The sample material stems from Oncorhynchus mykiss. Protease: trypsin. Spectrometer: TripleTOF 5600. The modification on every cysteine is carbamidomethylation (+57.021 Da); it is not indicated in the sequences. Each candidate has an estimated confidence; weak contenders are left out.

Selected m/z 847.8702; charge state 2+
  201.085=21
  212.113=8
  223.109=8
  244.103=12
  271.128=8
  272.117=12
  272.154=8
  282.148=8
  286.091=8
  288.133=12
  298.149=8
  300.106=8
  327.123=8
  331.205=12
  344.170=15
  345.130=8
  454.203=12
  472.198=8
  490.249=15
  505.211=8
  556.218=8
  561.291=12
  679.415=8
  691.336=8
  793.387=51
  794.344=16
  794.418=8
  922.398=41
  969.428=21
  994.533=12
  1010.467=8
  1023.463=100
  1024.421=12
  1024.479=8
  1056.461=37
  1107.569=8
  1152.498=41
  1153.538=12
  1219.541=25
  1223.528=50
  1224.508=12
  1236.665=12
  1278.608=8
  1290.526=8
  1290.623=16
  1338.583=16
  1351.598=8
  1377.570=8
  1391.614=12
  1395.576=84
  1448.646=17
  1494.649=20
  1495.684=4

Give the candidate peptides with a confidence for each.
EAVGDAETEMTAEWR (very strong, 99%)

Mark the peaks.
1023.463 y8, 1395.576 y12, 1223.528 y10, 922.398 y7, 1152.498 y9, 201.085 b2, 1494.649 y13, 1338.583 y11, 344.170 y2-NH3, 490.249 y3, 282.148 b3-H2O, 472.198 b5, 1377.570 y12-H2O

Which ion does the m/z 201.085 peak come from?
Identity of m/z 201.085: b2 - the first 2 residues (EA), charge 1+.

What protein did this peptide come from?
protein O-GlcNAcase (ogal, A0A8K9V0W0), residues 422 to 436 (not unique: other genes encoding it, 1).

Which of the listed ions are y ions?
y3, y7, y8, y9, y10, y11, y12 and y13.